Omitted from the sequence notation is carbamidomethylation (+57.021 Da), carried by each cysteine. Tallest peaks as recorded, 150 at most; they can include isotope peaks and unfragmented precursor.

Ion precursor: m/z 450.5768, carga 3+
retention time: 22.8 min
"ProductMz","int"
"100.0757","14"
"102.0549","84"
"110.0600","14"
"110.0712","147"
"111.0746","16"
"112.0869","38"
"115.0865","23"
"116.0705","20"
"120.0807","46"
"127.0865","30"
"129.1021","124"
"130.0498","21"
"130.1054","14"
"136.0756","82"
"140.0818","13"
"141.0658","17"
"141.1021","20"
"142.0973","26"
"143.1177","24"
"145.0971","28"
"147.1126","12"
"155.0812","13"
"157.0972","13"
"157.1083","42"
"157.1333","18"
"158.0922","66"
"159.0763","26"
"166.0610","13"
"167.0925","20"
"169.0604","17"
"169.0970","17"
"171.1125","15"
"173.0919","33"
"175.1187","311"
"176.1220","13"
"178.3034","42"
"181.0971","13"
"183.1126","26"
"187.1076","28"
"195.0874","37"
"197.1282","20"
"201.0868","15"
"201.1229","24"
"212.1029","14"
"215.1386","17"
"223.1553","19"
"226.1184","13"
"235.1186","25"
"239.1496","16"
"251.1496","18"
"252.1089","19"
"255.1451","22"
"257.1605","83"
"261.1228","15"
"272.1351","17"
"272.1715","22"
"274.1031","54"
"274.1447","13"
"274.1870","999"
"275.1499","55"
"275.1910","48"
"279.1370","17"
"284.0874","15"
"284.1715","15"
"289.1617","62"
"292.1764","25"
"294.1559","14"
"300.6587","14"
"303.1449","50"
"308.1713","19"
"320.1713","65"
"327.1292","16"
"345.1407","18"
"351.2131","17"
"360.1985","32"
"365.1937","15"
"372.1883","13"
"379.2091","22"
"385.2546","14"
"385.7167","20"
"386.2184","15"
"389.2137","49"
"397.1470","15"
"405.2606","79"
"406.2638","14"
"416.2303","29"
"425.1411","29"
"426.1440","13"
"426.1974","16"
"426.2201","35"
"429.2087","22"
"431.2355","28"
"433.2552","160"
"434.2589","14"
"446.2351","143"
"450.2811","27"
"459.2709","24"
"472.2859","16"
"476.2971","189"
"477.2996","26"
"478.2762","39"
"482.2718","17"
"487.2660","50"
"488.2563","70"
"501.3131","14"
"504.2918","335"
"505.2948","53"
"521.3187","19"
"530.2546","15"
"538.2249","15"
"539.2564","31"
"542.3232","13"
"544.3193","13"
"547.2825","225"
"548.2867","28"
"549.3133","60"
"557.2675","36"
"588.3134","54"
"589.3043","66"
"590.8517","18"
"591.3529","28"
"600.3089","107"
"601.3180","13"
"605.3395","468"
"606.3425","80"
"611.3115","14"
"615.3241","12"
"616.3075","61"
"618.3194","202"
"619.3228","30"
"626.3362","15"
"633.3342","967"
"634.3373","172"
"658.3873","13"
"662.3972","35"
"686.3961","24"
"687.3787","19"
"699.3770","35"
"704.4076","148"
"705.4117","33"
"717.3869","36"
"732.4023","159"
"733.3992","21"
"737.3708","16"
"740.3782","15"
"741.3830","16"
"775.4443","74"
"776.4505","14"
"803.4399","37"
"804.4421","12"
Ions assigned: 175.1187 y1; 274.1870 y2; 389.2137 y3; 446.2351 y4; 547.2825 y5; 274.1447 y5++; 618.3194 y6; 717.3869 y7; 320.1713 b2; 433.2552 b3; 504.2918 b4; 633.3342 b5; 732.4023 b6; 803.4399 b7; 157.1083 y1-H2O; 158.0922 y1-NH3; 257.1605 y2-NH3; 372.1883 y3-NH3; 429.2087 y4-NH3; 530.2546 y5-NH3; 600.3089 y6-H2O; 300.6587 y6-H2O++; 699.3770 y7-H2O; 303.1449 b2-NH3; 416.2303 b3-NH3; 487.2660 b4-NH3; 615.3241 b5-H2O; 616.3075 b5-NH3; 292.1764 a2; 405.2606 a3; 476.2971 a4; 605.3395 a5; 704.4076 a6; 775.4443 a7; 141.0658 TG-H2O internal; 143.1177 VA-CO internal; 145.0971 AT-CO internal; 155.0812 AT-H2O internal; 159.0763 TG internal; 171.1125 VA internal; 173.0919 AT internal; 201.0868 AE internal; 274.1031 TGD internal; 345.1407 ATGD internal; 102.0549 immonium E; 112.0869 immonium R-NH3; 136.0756 immonium Y; 176.1220 y1 isotope; 275.1910 y2 isotope; 406.2638 a3 isotope; 434.2589 b3 isotope; 477.2996 a4 isotope; 505.2948 b4 isotope; 548.2867 y5 isotope; 601.3180 y6-H2O isotope; 606.3425 a5 isotope; 619.3228 y6 isotope; 634.3373 b5 isotope; 705.4117 a6 isotope; 733.3992 b6 isotope; 776.4505 a7 isotope; 804.4421 b7 isotope
Possible identities:
1. RYLAEVATGDVR (0.99)
Modified residues: none
Elemental formula: C58H96N18O19
Error: -1.0 ppm
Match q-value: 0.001
Order not shown by the fragments: R1-Y2

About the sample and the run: organism=Scylla paramamosain. Digest: trypsin. Tandem mass spectra were obtained on Orbitrap Fusion Lumos by means of HCD fragmentation.